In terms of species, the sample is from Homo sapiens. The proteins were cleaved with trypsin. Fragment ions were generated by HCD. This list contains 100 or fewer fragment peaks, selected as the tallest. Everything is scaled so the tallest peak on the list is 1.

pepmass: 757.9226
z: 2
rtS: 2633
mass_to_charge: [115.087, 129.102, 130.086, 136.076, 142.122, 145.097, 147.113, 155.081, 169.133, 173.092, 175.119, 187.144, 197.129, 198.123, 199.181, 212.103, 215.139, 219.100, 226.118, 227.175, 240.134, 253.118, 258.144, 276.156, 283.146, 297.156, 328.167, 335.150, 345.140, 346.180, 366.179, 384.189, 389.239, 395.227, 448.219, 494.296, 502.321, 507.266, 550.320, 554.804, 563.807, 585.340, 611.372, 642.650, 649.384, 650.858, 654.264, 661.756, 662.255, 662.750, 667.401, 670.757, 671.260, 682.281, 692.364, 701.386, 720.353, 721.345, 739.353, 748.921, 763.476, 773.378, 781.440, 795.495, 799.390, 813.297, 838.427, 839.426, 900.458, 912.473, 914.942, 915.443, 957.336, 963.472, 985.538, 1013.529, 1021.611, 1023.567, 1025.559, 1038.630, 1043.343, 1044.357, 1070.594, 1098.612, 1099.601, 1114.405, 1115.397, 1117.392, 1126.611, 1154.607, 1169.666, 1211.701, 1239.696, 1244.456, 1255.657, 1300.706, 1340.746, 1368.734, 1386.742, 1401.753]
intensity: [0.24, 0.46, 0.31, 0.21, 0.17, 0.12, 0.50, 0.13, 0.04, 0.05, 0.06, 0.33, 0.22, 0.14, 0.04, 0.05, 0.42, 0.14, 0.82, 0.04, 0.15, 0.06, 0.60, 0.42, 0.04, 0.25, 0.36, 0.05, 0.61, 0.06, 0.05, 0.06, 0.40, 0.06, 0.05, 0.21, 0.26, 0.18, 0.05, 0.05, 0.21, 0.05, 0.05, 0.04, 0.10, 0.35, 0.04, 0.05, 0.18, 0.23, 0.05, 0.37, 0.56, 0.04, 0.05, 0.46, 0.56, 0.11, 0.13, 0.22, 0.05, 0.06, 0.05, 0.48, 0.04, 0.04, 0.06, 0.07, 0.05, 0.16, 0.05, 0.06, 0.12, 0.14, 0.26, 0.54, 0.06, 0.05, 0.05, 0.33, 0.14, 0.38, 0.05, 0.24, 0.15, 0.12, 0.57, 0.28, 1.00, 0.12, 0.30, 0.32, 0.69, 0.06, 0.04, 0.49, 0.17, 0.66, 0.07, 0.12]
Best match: ITMMSRPPVLLEK
Probability: 0.99
PTMs: none; Formula: C67H119N17O18S2; Calculated monoisotopic mass: 1513.8360 Da; Precursor mass error: -3.6 ppm; Protein: Protein wntless homolog (WLS, Q5T9L3); Residues: 256-268
What each peak is:
129.102 → y(1)-H2O
130.086 → y(1)-NH3
147.113 → y(1)
187.144 → a(2)
197.129 → b(2)-H2O
199.181 → int LL-CO
215.139 → b(2)
227.175 → int LL
258.144 → y(2)-H2O
276.156 → y(2)
328.167 → b(3)-H2O
346.180 → b(3)
389.239 → y(3)
502.321 → y(4)
507.266 → b(9)^2
554.804 → b(10)-H2O^2
563.807 → b(10)^2
585.340 → y(10)^2
650.858 → y(11)^2
701.386 → y(12)^2
720.353 → b(6)
748.921 → precursor-H2O^2
795.495 → y(7)
799.390 → b(7)-H2O
1013.529 → b(9)
1021.611 → y(9)-NH3
1038.630 → y(9)
1098.612 → a(10)
1126.611 → b(10)
1169.666 → y(10)
1211.701 → a(11)
1239.696 → b(11)
1300.706 → y(11)
1340.746 → a(12)
1368.734 → b(12)
1401.753 → y(12)